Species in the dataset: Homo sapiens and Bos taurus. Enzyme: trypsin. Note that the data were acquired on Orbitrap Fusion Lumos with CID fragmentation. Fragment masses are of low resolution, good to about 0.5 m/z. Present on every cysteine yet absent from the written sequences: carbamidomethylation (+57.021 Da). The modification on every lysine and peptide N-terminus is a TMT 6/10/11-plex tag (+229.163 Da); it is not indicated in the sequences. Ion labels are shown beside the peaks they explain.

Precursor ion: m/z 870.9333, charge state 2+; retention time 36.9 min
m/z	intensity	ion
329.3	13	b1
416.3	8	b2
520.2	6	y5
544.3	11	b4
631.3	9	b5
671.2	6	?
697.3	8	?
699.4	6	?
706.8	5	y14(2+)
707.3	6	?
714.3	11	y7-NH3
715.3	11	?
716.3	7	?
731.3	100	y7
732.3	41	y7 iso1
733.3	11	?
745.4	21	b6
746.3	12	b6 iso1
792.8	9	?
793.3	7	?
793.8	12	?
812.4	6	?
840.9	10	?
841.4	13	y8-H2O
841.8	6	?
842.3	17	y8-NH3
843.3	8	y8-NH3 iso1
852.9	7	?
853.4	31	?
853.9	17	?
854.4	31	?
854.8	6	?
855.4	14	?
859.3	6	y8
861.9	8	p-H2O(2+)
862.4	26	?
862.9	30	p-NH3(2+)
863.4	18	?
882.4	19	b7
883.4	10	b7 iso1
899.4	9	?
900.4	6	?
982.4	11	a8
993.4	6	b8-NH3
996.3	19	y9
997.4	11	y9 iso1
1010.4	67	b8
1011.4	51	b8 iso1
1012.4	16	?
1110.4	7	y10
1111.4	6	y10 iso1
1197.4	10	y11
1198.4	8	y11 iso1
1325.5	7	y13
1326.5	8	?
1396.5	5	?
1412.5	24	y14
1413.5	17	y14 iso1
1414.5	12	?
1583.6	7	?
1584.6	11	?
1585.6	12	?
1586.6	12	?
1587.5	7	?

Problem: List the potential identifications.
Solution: VSGASNHQPNSNSGR (confidence 99%)

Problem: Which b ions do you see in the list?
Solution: b1, b2, b4, b5, b6, b7 and b8.

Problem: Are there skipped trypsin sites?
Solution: Missed cleavages: none.

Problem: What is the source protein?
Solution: Isoleucine--tRNA ligase, mitochondrial (IARS2, Q9NSE4, Homo sapiens), residues 45 to 59.